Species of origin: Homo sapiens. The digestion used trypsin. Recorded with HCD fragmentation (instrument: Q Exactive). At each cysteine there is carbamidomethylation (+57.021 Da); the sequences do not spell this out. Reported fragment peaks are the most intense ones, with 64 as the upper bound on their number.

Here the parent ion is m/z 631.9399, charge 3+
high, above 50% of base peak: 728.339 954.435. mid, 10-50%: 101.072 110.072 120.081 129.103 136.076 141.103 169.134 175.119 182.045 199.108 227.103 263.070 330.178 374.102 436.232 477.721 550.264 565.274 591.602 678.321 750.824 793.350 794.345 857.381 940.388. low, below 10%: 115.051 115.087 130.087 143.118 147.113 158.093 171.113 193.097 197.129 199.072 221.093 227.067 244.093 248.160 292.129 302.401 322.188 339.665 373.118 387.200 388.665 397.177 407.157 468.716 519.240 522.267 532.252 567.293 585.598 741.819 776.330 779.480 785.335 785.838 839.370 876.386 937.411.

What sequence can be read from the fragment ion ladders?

Since the precursor at m/z 631.9399 has charge 3+, its neutral mass is 1892.798 Da.

Beginning at water plus a proton (19.018), read the y ions from the C-terminus:
y1 175.119: +156.101 = R
y2 322.188: +147.069 = F
y3 436.232: +114.044 = N
y4 565.274: +129.042 = E
y5 728.339: +163.065 = Y
y6 857.381: +129.042 = E
y7 954.435: +97.054 = P
Remaining mass between the last y ion and MH+: 939.37 = unidentified residues

b ladder as read from the N-terminus, with a proton (1.007) as the base:
b(n) 330.178: +329.171 = unidentified residues
b(n) 387.200: +57.022 = G
b(n) 550.264: +163.064 = Y
b(n) 678.321: +128.057 = Q
b(n) 793.350: +115.029 = D
b(n) 940.388: +147.038 = M(+15.99)

These singly charged ions give only part of the sequence: [329.171]GYQDM(+15.99)PEYENFR.

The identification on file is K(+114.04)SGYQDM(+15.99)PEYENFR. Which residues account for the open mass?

K(+114.04)S accounts for the 329.171 gap (calc. 329.170).
Its calculated mass is 1892.800 Da, and the precursor gives 1892.798.

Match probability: 99%
Peak identities: 101.072 -> immonium Q | 120.081 -> immonium F | 136.076 -> immonium Y | 158.093 -> y1-NH3+ | 175.119 -> y1+ | 193.097 -> int(GY-CO) | 199.108 -> int(PE-CO) | 221.093 -> int(GY) | 227.103 -> int(PE) | 244.093 -> int(QD) | 263.070 -> int(DM(+15.99)) | 292.129 -> int(YQ) | 322.188 -> y2+ | 330.178 -> b2+ | 339.665 -> b5++ | 387.200 -> b3+ | 388.665 -> b6-NH3++ | 397.177 -> b6++ | 407.157 -> int(YQD) | 436.232 -> y3+ | 468.716 -> y7-H2O++ | 477.721 -> y7++ | 522.267 -> a4+ | 532.252 -> b4-H2O+ | 550.264 -> b4+ | 565.274 -> y4+ | 678.321 -> b5+ | 728.339 -> y5+ | 776.330 -> b6-NH3+ | 793.350 -> b6+ | 839.370 -> y6-H2O+ | 857.381 -> y6+ | 876.386 -> b7-CH4SO+ | 937.411 -> y7-NH3+ | 940.388 -> b7+ | 954.435 -> y7+